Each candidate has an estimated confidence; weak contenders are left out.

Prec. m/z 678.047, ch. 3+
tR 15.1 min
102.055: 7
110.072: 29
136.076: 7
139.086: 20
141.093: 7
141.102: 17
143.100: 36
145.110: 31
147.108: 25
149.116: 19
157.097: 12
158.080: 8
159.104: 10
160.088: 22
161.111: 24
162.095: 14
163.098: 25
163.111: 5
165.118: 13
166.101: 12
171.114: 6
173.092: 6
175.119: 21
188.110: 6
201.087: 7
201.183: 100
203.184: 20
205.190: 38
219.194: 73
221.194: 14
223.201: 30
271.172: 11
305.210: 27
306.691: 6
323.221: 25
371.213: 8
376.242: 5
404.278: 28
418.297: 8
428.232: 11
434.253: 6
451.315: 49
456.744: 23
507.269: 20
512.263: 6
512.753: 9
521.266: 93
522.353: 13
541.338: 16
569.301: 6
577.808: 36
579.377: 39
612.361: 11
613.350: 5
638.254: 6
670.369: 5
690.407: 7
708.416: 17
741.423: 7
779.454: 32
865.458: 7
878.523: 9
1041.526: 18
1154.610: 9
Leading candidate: [iTRAQ8plex]-VHAENGELVAEGAK[iTRAQ8plex], very high
Elemental formula: C74[13C]14H146N24[15N]2O28; Bonds covered: 13 of 13; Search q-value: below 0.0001; From protein: Dihydropyrimidinase like 5b (A0A3Q1EZZ6); Observed mass: 2031.119 Da; Order not shown by the fragments: none
Peak identities:
102.055: 7 Imm-E
110.072: 29 Imm-H
136.076: 7 unassigned
139.086: 20 unassigned
141.093: 7 unassigned
141.102: 17 unassigned
143.100: 36 unassigned
145.110: 31 unassigned
147.108: 25 unassigned
149.116: 19 unassigned
157.097: 12 unassigned
158.080: 8 unassigned
159.104: 10 unassigned
160.088: 22 unassigned
161.111: 24 unassigned
162.095: 14 unassigned
163.098: 25 unassigned
163.111: 5 unassigned
165.118: 13 unassigned
166.101: 12 unassigned
171.114: 6 unassigned
173.092: 6 unassigned
175.119: 21 unassigned
188.110: 6 unassigned
201.087: 7 unassigned
201.183: 100 unassigned
203.184: 20 unassigned
205.190: 38 unassigned
219.194: 73 unassigned
221.194: 14 unassigned
223.201: 30 unassigned
271.172: 11 b2(2+)
305.210: 27 cleaved tag
306.691: 6 b3(2+)
323.221: 25 unassigned
371.213: 8 b4(2+)
376.242: 5 unassigned
404.278: 28 b1
418.297: 8 unassigned
428.232: 11 b5(2+)
434.253: 6 unassigned
451.315: 49 y1
456.744: 23 b6(2+)
507.269: 20 unassigned
512.263: 6 b7-H2O(2+)
512.753: 9 b7-NH3(2+)
521.266: 93 b7(2+)
522.353: 13 y2
541.338: 16 b2
569.301: 6 b8-NH3(2+)
577.808: 36 b8(2+)
579.377: 39 y3
612.361: 11 unassigned
613.350: 5 unassigned
638.254: 6 unassigned
670.369: 5 unassigned
690.407: 7 y4-H2O
708.416: 17 y4
741.423: 7 b4
779.454: 32 y5
865.458: 7 unassigned
878.523: 9 y6
1041.526: 18 b7
1154.610: 9 b8

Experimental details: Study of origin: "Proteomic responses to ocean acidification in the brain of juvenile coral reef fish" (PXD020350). Sample origin: Acanthochromis polyacanthus. Conditions of this sample: material: whole brain; time: juvenile, 5 weeks old; extract: protein, tryptic peptides, SCX fractionated; mixed channels: control and elevated CO2 (short-term, long-term, inter-generational) for sensitive and tolerant parental phenotypes. Protein digestion was performed with trypsin. Instrument | Q Exactive HF.